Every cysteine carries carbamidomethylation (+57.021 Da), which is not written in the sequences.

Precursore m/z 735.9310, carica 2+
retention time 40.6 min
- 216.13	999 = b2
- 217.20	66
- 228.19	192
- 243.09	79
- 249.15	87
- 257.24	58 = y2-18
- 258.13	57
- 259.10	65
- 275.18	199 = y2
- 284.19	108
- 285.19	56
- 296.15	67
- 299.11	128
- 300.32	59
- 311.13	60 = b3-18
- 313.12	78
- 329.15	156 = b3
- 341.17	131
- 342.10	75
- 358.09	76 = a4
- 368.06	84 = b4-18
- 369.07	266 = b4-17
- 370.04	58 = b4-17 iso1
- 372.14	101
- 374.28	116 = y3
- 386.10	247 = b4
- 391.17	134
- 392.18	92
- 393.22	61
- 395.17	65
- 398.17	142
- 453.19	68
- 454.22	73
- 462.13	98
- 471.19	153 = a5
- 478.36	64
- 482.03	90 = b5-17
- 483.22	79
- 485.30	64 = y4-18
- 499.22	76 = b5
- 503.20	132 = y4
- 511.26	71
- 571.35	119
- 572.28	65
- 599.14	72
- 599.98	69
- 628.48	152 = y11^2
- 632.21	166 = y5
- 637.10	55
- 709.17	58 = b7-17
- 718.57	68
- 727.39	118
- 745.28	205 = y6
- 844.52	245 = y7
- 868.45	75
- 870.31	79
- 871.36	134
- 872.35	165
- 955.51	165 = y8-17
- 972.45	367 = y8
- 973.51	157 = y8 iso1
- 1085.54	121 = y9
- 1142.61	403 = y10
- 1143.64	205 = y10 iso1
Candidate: TNLGIQVIEEVKK
How sure: 99%
Also possible: none found
Chemical formula: C65H115N17O21
Theoretical neutral mass: 1469.8453 Da
Precursor mass error: +1.4 ppm
Explained intensity: 61%
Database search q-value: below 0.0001

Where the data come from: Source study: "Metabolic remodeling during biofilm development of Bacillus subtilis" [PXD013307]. Origin (species): Bacillus subtilis subsp. subtilis NCIB 3610 = ATCC 6051 = DSM 10. Sample conditions: strain: NCIB 3610; material: pellicle biofilm cells; time: 28 h. Proteins were cut into peptides with trypsin. Fragmentation by HCD. Fragment tolerance: 0.5 m/z.